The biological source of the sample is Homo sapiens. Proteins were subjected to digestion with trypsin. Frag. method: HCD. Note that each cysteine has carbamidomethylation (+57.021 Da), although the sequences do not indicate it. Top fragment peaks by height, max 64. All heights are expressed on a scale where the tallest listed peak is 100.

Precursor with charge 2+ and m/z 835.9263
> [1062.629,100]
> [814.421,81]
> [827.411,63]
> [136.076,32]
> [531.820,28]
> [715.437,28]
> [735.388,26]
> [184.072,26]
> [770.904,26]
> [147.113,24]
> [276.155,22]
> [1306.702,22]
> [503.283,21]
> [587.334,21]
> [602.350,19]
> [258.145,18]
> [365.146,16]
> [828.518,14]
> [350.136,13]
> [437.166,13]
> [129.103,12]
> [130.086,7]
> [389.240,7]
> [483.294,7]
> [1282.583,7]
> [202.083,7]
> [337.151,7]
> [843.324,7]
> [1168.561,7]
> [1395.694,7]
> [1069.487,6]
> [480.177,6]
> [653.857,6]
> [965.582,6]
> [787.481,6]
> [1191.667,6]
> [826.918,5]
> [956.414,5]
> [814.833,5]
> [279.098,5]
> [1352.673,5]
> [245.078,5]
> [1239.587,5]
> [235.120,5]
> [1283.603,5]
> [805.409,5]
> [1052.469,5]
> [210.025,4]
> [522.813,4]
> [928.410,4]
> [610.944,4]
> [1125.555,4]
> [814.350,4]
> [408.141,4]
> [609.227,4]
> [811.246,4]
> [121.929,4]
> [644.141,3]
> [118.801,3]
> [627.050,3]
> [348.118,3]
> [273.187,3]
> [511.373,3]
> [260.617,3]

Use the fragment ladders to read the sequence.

The 2+ precursor ion, m/z 835.9263, has neutral mass 1669.838 Da.

Series: y; read from: C-terminus; start: water plus a proton (19.018):
y1 147.113: +128.095 = K
y2 276.155: +129.042 = E
y3 389.240: +113.085 = L/I
y4 503.283: +114.043 = N
y5 602.350: +99.067 = V
y6 715.437: +113.087 = L/I
y7 828.518: +113.081 = L/I
y8 965.582: +137.064 = H
y9 1062.629: +97.047 = P
y10 1191.667: +129.038 = E
y11 1306.702: +115.035 = D
Delta mass, final y ion to intact peptide (MH+): 364.14 = a stretch of undetermined residues

From a start of one proton (1.007), the b ions read from the N-terminal end:
b2 202.083: +201.076 = a gap (could be N + S, in either order)
b3 365.146: +163.063 = Y
b4 480.177: +115.031 = D
b? 843.324: +363.147 = a stretch of undetermined residues
b? 956.414: +113.090 = L/I
b? 1069.487: +113.073 = L/I
b? 1168.561: +99.074 = V
b? 1395.694: +227.133 = a gap (could be A + R, or L/I + N, or Q + V, in either order)
Remainder from the last b ion to MH+ minus water: 257.14 = a gap (could be E + K, or R + T, in either order)

From these steps alone: [201.076]YDEPHLLVNLEK. Mass does not tell L from I, so L stands for either.

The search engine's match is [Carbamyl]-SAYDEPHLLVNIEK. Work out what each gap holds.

Gap 201.076 -> [Carbamyl]-SA (201.075)
Its calculated mass is 1669.831 Da, and the precursor gives 1669.838.

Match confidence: 99%
Annotation:
ion	m/z
y1-H2O	129.103
y1-NH3	130.086
Y immonium	136.076
y1	147.113
b2-H2O	184.072
b2	202.083
int PH	235.120
int DE	245.078
y2-H2O	258.145
y2	276.155
int YD	279.098
a3	337.151
int AYD	350.136
b3	365.146
y3	389.240
int YDE	408.141
b4	480.177
y8^2	483.294
y4	503.283
y9-H2O^2	522.813
y9^2	531.820
y10-H2O^2	587.334
y5	602.350
y11^2	653.857
y6	715.437
y12^2	735.388
y13^2	770.904
prec-H2O^2	826.918
prec-NH3^2	827.411
y7	828.518
b7	843.324
b8	956.414
y8	965.582
y9	1062.629
b9	1069.487
b10	1168.561
y10	1191.667
y11	1306.702
b12	1395.694